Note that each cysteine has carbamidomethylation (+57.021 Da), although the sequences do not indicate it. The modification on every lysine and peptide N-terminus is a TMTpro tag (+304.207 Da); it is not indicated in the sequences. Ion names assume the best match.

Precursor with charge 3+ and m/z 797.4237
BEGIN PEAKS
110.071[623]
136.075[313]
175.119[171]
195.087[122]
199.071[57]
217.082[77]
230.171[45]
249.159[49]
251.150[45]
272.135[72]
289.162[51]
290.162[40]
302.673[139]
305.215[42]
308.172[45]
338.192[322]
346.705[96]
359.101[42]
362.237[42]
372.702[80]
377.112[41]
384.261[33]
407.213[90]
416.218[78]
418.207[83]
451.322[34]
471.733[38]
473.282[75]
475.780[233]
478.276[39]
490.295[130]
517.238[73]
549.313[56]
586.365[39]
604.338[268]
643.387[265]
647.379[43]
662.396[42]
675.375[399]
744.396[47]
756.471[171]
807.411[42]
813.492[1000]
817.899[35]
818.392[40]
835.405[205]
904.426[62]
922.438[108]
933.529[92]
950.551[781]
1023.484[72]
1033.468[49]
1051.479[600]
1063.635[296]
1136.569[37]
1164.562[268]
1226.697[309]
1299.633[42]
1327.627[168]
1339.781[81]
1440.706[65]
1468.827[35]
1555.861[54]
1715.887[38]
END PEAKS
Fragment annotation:
175.119 y1 +R
289.162 y2 +N
473.282 y4 +AI
586.365 y5 +L
643.387 y6 +G
756.471 y7 +L
813.492 y8 +G
950.551 y9 +H
475.780 y9++
1063.635 y10 +I
1226.697 y11 +Y
1339.781 y12 +I
1468.827 y13 +E
1555.861 y14 +S
1715.887 y15 +C
362.237 b1 +G
490.295 b2 +Q
604.338 b3 +N
675.375 b4 +A
835.405 b5 +C
922.438 b6 +S
1051.479 b7 +E
1164.562 b8 +I
1327.627 b9 +Y
1440.706 b10 +I
817.899 b12++ +HG
272.135 y2-NH3
933.529 y9-NH3
904.426 b6-H2O
1033.468 b7-H2O
647.379 a4
807.411 a5
1023.484 a7
1136.569 a8
1299.633 a9
195.087 internal-HG
199.071 internal-SE-H2O
217.082 internal-SE
251.150 internal-IH
308.172 internal-IHG
359.101 internal-CSE-H2O
377.112 internal-CSE
110.071 imm. H
136.075 imm. Y
305.215 whole tag
Candidates:
1. GQNACSEIYIHGLGLAINR [99%]
Mods: only the fixed ones
Calculated monoisotopic mass: 2389.2497 Da
Matched intensity: 85%
Source protein: Ribonuclease P protein subunit p20 (POP7, O75817)
Precursor neutral mass: 2389.249 Da
Residues whose order the peaks leave open: A16-I17

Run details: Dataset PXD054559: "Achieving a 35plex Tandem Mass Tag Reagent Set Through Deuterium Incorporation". Sample species: Homo sapiens. Experimental condition: material: cells. Proteins were proteolysed with trypsin. Fragmentation: HCD.